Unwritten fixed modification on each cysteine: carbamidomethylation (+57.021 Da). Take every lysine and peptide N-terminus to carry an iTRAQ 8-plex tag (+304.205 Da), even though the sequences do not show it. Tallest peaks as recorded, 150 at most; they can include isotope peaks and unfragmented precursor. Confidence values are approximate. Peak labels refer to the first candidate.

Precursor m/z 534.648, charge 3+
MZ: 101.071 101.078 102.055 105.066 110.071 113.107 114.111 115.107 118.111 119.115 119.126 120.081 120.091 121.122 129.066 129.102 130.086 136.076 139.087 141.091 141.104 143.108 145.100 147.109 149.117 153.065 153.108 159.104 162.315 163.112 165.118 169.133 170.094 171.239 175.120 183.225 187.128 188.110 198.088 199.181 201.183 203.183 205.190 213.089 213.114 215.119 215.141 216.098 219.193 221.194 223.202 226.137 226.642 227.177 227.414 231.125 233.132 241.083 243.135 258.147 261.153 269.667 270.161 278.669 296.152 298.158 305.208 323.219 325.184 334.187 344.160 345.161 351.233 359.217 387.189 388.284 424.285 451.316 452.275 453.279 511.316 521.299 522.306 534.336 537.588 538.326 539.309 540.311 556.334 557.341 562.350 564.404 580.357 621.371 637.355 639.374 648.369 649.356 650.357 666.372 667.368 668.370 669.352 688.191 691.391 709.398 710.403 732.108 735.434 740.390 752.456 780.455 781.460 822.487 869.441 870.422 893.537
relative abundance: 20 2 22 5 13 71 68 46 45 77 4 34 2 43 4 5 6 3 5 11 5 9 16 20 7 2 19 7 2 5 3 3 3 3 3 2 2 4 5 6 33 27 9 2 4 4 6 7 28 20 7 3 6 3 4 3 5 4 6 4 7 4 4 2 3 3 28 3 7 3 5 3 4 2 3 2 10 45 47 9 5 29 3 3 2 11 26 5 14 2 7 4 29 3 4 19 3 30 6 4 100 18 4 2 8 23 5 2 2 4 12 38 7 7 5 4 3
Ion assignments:
mz,ion
451.316,y1 +K
580.357,y2 +E
709.398,y3 +E
822.487,y4 +L
452.275,b1 +F
539.309,b2 +S
667.368,b3 +Q
780.455,b4 +L
893.537,b5 +L
562.350,y2-H2O
691.391,y3-H2O
521.299,b2-H2O
649.356,b3-H2O
424.285,a1
511.316,a2
639.374,a3
752.456,a4
198.088,internal SQ-H2O
216.098,internal SQ
101.071,Imm-Q
102.055,Imm-E
305.208,tag ion
113.107,tag reporter
114.111,tag reporter
115.107,tag reporter
118.111,tag reporter
119.115,tag reporter
121.122,tag reporter
453.279,b1 iso1
522.306,b2-H2O iso1
540.311,b2 iso1
650.357,b3-H2O iso1
668.370,b3 iso1
710.403,y3 iso1
781.460,b4 iso1
Putative IDs: {"FSQLLEEK": "99%"}
PTMs: only the fixed ones; Formula: C59[13C]14H120N16[15N]2O21; Calculated mass: 1600.9286 Da; Backbone bonds with an ion: 7 of 7; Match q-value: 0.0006; Neutral mass: 1600.922 Da

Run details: This one is from Capra hircus. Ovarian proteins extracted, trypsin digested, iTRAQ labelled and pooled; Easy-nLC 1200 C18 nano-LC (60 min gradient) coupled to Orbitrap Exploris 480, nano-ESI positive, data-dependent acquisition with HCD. Sample details: strain: Anhui white goat; material: ovary; itraq mix: prepubertal and pubertal ovaries. The digest was prepared with trypsin.